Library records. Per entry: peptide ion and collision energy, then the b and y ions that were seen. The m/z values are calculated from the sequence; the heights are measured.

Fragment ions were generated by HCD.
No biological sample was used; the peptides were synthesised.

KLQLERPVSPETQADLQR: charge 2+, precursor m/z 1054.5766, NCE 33
175.1190 / 337 [y1]
303.1775 / 41 [y2]
370.2449 / 38 [b3]
416.2616 / 999 [y3]
483.3289 / 32 [b4]
602.3256 / 27 [y5]
612.3715 / 83 [b5]
730.3842 / 22 [y6]
748.8944 / 341 [y13(2+)]
768.4727 / 213 [b6]
789.4359 / 24 [b14(2+)]
813.4157 / 42 [y14(2+)]
831.4319 / 202 [y7]
846.9494 / 87 [b15(2+)]
869.9578 / 36 [y15(2+)]
903.4915 / 36 [b16(2+)]
933.9871 / 31 [y16(2+)]
964.5938 / 46 [b8]
967.5208 / 45 [b17(2+)]
1051.6259 / 47 [b9]
1057.5272 / 83 [y9]
1144.5593 / 40 [y10]
1277.7212 / 147 [b11]
1340.6804 / 396 [y12]
1378.7689 / 30 [b12]
1506.8275 / 47 [b13]
1692.8915 / 513 [b15]
1805.9756 / 51 [b16]
1934.0342 / 79 [b17]

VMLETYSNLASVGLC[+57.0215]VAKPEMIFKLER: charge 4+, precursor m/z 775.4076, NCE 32
175.1190 / 285 [y1]
231.1162 / 999 [b2]
344.2002 / 250 [b3]
346.7081 / 47 [y5(2+)]
417.2456 / 87 [y3]
473.2428 / 196 [b4]
545.3406 / 84 [y4]
574.2905 / 50 [b5]
581.8181 / 210 [y9(2+)]
597.6600 / 84 [y15(3+)]
645.8655 / 149 [y10(2+)]
681.3841 / 119 [y11(2+)]
683.3726 / 132 [y18(3+)]
692.4090 / 126 [y5]
721.0673 / 61 [y19(3+)]
730.9183 / 86 [y12(2+)]
788.0922 / 68 [y21(3+)]
810.9337 / 326 [y13(2+)]
867.4757 / 171 [y14(2+)]
895.9864 / 757 [y15(2+)]
945.5206 / 314 [y16(2+)]
989.0366 / 644 [y17(2+)]
1024.5552 / 832 [y18(2+)]
1081.0972 / 180 [y19(2+)]
1138.1187 / 94 [y20(2+)]
1162.6289 / 684 [y9]
1181.6348 / 344 [y21(2+)]
1290.7239 / 111 [y10]
1361.7610 / 143 [y11]

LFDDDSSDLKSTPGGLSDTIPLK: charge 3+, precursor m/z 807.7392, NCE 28
147.1128 / 86 [y1]
260.1969 / 42 [y2]
261.1598 / 484 [b2]
357.2496 / 798 [y3]
376.1867 / 153 [b3]
470.3337 / 39 [y4]
491.2137 / 78 [b4]
549.3137 / 692 [y11(2+)]
571.3813 / 127 [y5]
599.8375 / 45 [y12(2+)]
606.2406 / 81 [b5]
662.7988 / 21 [b12(2+)]
686.4083 / 52 [y6]
693.2726 / 21 [b6]
707.4010 / 122 [y14(2+)]
763.9431 / 141 [y15(2+)]
773.4404 / 193 [y7]
821.4565 / 154 [y16(2+)]
864.9725 / 124 [y17(2+)]
886.5244 / 35 [y8]
895.3316 / 60 [b8]
908.4885 / 251 [y18(2+)]
943.5459 / 72 [y9]
966.0020 / 172 [y19(2+)]
1000.5673 / 132 [y10]
1008.4156 / 41 [b9]
1023.5155 / 222 [y20(2+)]
1081.0289 / 999 [y21(2+)]
1081.5104 / 922 [b21(2+)]
1097.6201 / 540 [y11]
1136.5106 / 23 [b10]
1154.5632 / 242 [y22(2+)]
1198.6677 / 67 [y12]
1285.6998 / 161 [y13]
1324.5903 / 109 [b12]
1413.7948 / 23 [y14]

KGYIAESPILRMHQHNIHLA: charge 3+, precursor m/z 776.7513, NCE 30
186.1237 / 217 [b2]
203.1390 / 192 [y2]
340.1979 / 999 [y3]
349.1870 / 234 [b3]
462.2711 / 376 [b4]
533.3082 / 141 [b5]
567.3250 / 121 [y5]
662.3508 / 121 [b6]
704.3839 / 383 [y6]
741.9092 / 128 [y12(2+)]
790.4355 / 256 [y13(2+)]
812.9351 / 295 [b14(2+)]
833.9515 / 508 [y14(2+)]
881.4645 / 296 [b15(2+)]
898.4728 / 511 [y15(2+)]
933.9914 / 791 [y16(2+)]
938.4860 / 868 [b16(2+)]
969.5013 / 126 [y8]
990.5334 / 269 [y17(2+)]
995.0280 / 872 [b17(2+)]
1063.5575 / 209 [b18(2+)]
1072.0651 / 242 [y18(2+)]
1100.5758 / 696 [y19(2+)]

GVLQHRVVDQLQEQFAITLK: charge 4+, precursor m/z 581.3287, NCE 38
147.1128 / 169 [y1]
157.0972 / 60 [b2]
260.1969 / 160 [y2]
270.1812 / 60 [b3]
346.2036 / 64 [b6(2+)]
361.2445 / 342 [y3]
378.2122 / 9 [b10(3+)]
395.7378 / 59 [b7(2+)]
398.2398 / 11 [b4]
445.2720 / 102 [b8(2+)]
474.3286 / 189 [y4]
502.7854 / 516 [b9(2+)]
535.2987 / 47 [b5]
545.3657 / 266 [y5]
566.8147 / 999 [b10(2+)]
623.3568 / 243 [b11(2+)]
687.3860 / 117 [b12(2+)]
691.3998 / 62 [b6]
692.4341 / 294 [y6]
717.3854 / 12 [y12(2+)]
751.9073 / 60 [b13(2+)]
790.4683 / 31 [b7]
815.9366 / 22 [b14(2+)]
816.4538 / 20 [y14(2+)]
820.4927 / 72 [y7]
889.5366 / 43 [b8]
949.5353 / 87 [y8]
1004.5636 / 145 [b9]
1077.5939 / 16 [y9]
1132.6222 / 68 [b10]
1245.7062 / 42 [b11]

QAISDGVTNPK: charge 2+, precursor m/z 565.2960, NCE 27
147.1128 / 13 [y1]
200.1030 / 254 [b2]
244.1656 / 264 [y2]
313.1870 / 190 [b3]
358.2085 / 85 [y3]
409.2061 / 38 [y8(2+)]
459.2562 / 221 [y4]
465.7482 / 55 [y9(2+)]
501.2667 / 2 [y10(2+)]
515.2460 / 11 [b5]
558.3246 / 52 [y5]
572.2675 / 3 [b6]
615.3461 / 485 [y6]
671.3359 / 3 [b7]
730.3730 / 331 [y7]
817.4050 / 999 [y8]
886.4265 / 8 [b9]
930.4891 / 475 [y9]
983.4792 / 10 [b10]
1001.5262 / 84 [y10]

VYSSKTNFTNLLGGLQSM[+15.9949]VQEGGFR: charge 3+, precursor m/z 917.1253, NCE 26
175.1190 / 273 [y1]
263.1390 / 497 [b2]
322.1874 / 174 [y2]
350.1711 / 109 [b3]
379.2088 / 145 [y3]
436.2303 / 677 [y4]
513.7373 / 80 [y9(2+)]
514.7560 / 81 [b9(2+)]
565.2729 / 631 [y5]
571.7775 / 474 [b10(2+)]
577.7666 / 150 [y10(2+)]
628.3195 / 599 [b11(2+)]
634.3086 / 129 [y11(2+)]
666.3457 / 65 [b6]
684.8615 / 93 [b12(2+)]
691.3301 / 244 [y13(2+)]
693.3315 / 779 [y6]
713.3723 / 99 [b13(2+)]
741.8830 / 147 [b14(2+)]
747.8721 / 176 [y14(2+)]
780.3887 / 126 [b7]
792.3999 / 639 [y7]
804.4141 / 138 [y15(2+)]
862.4543 / 171 [b16(2+)]
927.4570 / 226 [b8]
939.4353 / 316 [y8]
1026.4673 / 999 [y9]
1142.5476 / 296 [b10]
1154.5259 / 649 [y10]
1157.5729 / 149 [b21(2+)]
1255.6317 / 279 [b11]
1324.6315 / 255 [y12]
1325.6501 / 242 [y24(2+)]
1368.7158 / 187 [b12]
1381.6528 / 733 [y13]
1494.7369 / 161 [y14]

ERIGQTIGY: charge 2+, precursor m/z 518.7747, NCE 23
182.0812 / 291 [y1]
239.1026 / 905 [y2]
286.1510 / 41 [b2]
343.1850 / 75 [b6(2+)]
352.1867 / 72 [y3]
399.2350 / 21 [b3]
399.7271 / 41 [b7(2+)]
428.2378 / 74 [b8(2+)]
453.2344 / 39 [y4]
456.2565 / 16 [b4]
581.2930 / 8 [y5]
584.3151 / 104 [b5]
638.3144 / 10 [y6]
685.3628 / 353 [b6]
751.3985 / 31 [y7]
798.4468 / 999 [b7]
855.4683 / 364 [b8]

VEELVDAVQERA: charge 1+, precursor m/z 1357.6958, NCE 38
229.1183 / 437 [b2]
246.1561 / 244 [y2]
358.1609 / 677 [b3]
375.1987 / 70 [y3]
471.2449 / 326 [b4]
503.2572 / 42 [y4]
570.3134 / 45 [b5]
602.3256 / 440 [y5]
673.3628 / 999 [y6]
685.3403 / 98 [b6]
756.3774 / 89 [b7]
788.3897 / 42 [y7]
1000.5422 / 98 [y9]
1129.5848 / 96 [y10]

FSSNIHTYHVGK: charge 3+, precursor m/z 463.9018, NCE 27
147.1128 / 87 [y1]
204.1343 / 227 [y2]
235.1077 / 108 [b2]
303.2027 / 138 [y3]
421.2194 / 125 [y7(2+)]
440.2616 / 59 [y4]
477.7614 / 53 [y8(2+)]
534.7829 / 107 [y9(2+)]
549.2667 / 66 [b5]
578.2989 / 619 [y10(2+)]
603.3250 / 69 [y5]
621.8149 / 999 [y11(2+)]
704.3726 / 138 [y6]
841.4315 / 181 [y7]

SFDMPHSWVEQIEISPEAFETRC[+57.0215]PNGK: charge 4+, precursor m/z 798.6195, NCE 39
147.1128 / 999 [y1]
204.1343 / 364 [y2]
208.1186 / 226 [y4(2+)]
288.1339 / 69 [y5(2+)]
318.1772 / 147 [y3]
350.1347 / 947 [b3]
415.2299 / 298 [y4]
554.7639 / 123 [y9(2+)]
575.2606 / 197 [y5]
590.2824 / 180 [y10(2+)]
654.8037 / 183 [y11(2+)]
659.3229 / 115 [y17(3+)]
703.3301 / 646 [y12(2+)]
715.2868 / 133 [b6]
731.3617 / 293 [y6]
746.8461 / 237 [y13(2+)]
832.4094 / 559 [y7]
961.4520 / 492 [y8]
1087.4666 / 282 [b9]
1108.5204 / 630 [y9]
1179.5575 / 554 [y10]
1180.5306 / 473 [b20(2+)]
1216.5092 / 257 [b10]
1308.6001 / 238 [y11]
1405.6528 / 434 [y12]
1492.6849 / 181 [y13]

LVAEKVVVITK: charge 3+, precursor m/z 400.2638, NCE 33
147.1128 / 999 [y1]
213.1598 / 274 [b2]
248.1605 / 819 [y2]
284.1969 / 49 [b3]
361.2445 / 322 [y3]
393.7760 / 206 [y7(2+)]
458.2973 / 62 [y8(2+)]
460.3130 / 331 [y4]
493.8159 / 250 [y9(2+)]
543.3501 / 115 [y10(2+)]
559.3813 / 489 [y5]
640.4028 / 120 [b6]
658.4498 / 488 [y6]
739.4713 / 99 [b7]
786.5447 / 263 [y7]
915.5873 / 38 [y8]
986.6245 / 33 [y9]

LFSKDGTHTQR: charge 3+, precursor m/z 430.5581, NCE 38
175.1190 / 434 [y1]
350.1803 / 178 [y6(2+)]
404.2252 / 474 [y3]
407.6937 / 155 [y7(2+)]
471.7412 / 253 [y8(2+)]
515.2573 / 352 [y9(2+)]
541.2841 / 369 [y4]
699.3533 / 658 [y6]
814.3802 / 999 [y7]

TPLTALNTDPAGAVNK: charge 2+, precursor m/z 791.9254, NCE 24
147.1128 / 76 [y1]
199.1077 / 178 [b2]
261.1557 / 340 [y2]
312.1918 / 363 [b3]
360.2242 / 193 [y3]
413.2395 / 361 [b4]
431.2613 / 66 [y4]
484.2766 / 370 [b5]
488.2827 / 140 [y5]
550.2908 / 12 [y11(2+)]
559.3198 / 24 [y6]
585.8093 / 8 [y12(2+)]
597.3607 / 371 [b6]
636.3331 / 38 [y13(2+)]
656.3726 / 999 [y7]
692.8752 / 98 [y14(2+)]
711.4036 / 169 [b7]
741.4016 / 269 [y15(2+)]
771.3995 / 262 [y8]
812.4512 / 89 [b8]
872.4472 / 345 [y9]
927.4782 / 430 [b9]
986.4902 / 727 [y10]
1024.5310 / 8 [b10]
1095.5681 / 37 [b11]
1099.5742 / 546 [y11]
1152.5895 / 31 [b12]
1170.6113 / 382 [y12]
1223.6266 / 73 [b13]
1271.6591 / 362 [y13]
1322.6951 / 89 [b14]
1384.7430 / 110 [y14]
1436.7380 / 25 [b15]